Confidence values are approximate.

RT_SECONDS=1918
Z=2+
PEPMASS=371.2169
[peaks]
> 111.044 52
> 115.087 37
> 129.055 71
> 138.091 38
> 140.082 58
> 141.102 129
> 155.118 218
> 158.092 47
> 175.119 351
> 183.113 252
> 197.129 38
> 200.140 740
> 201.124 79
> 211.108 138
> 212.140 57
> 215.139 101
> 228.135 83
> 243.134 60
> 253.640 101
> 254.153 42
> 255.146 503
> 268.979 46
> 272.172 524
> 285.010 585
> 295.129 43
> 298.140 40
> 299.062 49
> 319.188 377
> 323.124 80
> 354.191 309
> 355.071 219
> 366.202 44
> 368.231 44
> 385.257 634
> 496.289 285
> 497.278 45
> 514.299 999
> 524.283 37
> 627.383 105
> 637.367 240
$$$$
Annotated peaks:
175.119 → y1
272.172 → y2
385.257 → y3
243.134 → b2
158.092 → y1-NH3
255.146 → y2-NH3
368.231 → y3-NH3
215.139 → a2
228.135 → internal LGG
Putative peptide: ELGGIPR [very low, 35%] / ELGGLPR [very low, 35%]
The I/L forms fit the peaks equally well.
Measured neutral mass: 740.419 Da

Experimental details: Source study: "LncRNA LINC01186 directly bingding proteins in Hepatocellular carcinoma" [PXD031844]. Derived from Homo sapiens. The sample: strain: HepG2; material: cell lysate; extract: RNA pulldown, in-gel tryptic digest. The digestion used trypsin. Note that the data were acquired on Orbitrap Fusion with HCD fragmentation.